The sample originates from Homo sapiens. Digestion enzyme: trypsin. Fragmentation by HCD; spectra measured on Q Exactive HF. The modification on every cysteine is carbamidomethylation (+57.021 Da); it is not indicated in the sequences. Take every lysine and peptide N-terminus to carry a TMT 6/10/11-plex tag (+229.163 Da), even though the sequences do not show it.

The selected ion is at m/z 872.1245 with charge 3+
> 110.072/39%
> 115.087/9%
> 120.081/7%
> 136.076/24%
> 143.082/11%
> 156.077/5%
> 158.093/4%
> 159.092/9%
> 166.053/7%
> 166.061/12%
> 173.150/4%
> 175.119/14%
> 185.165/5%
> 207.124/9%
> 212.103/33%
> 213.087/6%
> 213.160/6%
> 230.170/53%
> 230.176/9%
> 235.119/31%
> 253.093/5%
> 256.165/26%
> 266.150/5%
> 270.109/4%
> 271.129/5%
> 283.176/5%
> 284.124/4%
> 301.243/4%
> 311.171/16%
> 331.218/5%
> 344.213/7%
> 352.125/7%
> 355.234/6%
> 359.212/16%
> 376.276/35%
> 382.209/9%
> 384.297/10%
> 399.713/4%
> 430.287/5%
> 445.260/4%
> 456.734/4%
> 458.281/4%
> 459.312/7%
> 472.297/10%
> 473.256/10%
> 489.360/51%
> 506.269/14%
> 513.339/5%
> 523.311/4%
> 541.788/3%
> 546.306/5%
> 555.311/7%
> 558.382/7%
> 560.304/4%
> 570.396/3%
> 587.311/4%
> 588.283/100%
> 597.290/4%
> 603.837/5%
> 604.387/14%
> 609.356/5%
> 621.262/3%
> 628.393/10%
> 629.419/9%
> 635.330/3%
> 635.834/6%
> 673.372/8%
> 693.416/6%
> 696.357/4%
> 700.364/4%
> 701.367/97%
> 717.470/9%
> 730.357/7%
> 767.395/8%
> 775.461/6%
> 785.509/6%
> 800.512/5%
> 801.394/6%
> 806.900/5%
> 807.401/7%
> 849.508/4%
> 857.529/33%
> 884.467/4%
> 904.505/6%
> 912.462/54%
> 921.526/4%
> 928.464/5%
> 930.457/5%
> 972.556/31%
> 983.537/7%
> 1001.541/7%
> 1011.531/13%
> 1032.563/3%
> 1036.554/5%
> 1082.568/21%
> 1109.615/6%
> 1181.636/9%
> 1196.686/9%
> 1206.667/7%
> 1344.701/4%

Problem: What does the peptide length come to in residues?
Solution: Number of residues: 19.

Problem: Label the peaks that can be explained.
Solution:
y1 +K 376.276
y2 +L 489.360
y3 +D 604.387
y4 +I 717.470
y6 +GM(ox) 921.526
y7 +N(deam) 1036.554
y8^2 +H 587.311
y9^2 +P 635.834
b1 +N 344.213
b2 +E 473.256
b3 +D 588.283
b4 +I 701.367
b6 +PN 912.462
b7 +V 1011.531
b8 +A 1082.568
b9 +V 1181.636
b10 +Y 1344.701
y5-CH4SO 800.512
y6-CH4SO 857.529
y6-NH3 904.505
y7-CH4SO 972.556
y8-CH4SO 1109.615
y8-CH4SO^2 555.311
y9-CH4SO 1206.667
y9-CH4SO^2 603.837
a2 445.260
a4 673.372
a6 884.467
a7 983.537
int(PH-CO) 207.124
int(PN) 212.103
int(PH) 235.119
int(HN(deam)) 253.093
int(PNV) 311.171
int(PNVA) 382.209
imm(H) 110.072
imm(Y) 136.076
intact tag 230.170

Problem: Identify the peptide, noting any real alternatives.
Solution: NEDIPNVAVYPHN(deam)GM(ox)IDLK
Posterior probability: 99%

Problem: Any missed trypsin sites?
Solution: Zero missed sites.